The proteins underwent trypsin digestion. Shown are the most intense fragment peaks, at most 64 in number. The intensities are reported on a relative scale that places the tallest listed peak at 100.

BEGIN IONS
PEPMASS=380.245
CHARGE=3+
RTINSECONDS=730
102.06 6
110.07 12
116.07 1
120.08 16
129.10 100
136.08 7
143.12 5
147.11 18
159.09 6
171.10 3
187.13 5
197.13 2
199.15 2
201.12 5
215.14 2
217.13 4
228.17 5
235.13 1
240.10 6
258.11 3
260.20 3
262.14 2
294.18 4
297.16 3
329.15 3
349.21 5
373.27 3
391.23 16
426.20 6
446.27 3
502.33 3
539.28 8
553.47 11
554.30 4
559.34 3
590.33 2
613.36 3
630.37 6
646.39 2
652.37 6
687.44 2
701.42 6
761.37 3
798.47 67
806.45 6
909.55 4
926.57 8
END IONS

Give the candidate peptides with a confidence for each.
IVKPAQELLK
Probability correct: 99%
Close rivals: -

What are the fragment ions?
y1 +K: 147.11
y2 +L: 260.20
y4 +EL: 502.33
y6 +AQ: 701.42
y7 +P: 798.47
y8 +K: 926.57
y1-H2O: 129.10
y5-NH3: 613.36
y7-NH3 2+: 391.23
y8-NH3: 909.55
internal PAQ: 297.16
internal PAQE: 426.20
internal PAQEL: 539.28
internal PAQELL: 652.37
imm(E): 102.06

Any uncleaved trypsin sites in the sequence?
No.

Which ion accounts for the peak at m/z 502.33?
Ion: y4. m/z: 502.33. Corresponds to the last 4 residues (ELLK), charge 1+.

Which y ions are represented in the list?
y1, y2, y4, y6, y7 and y8.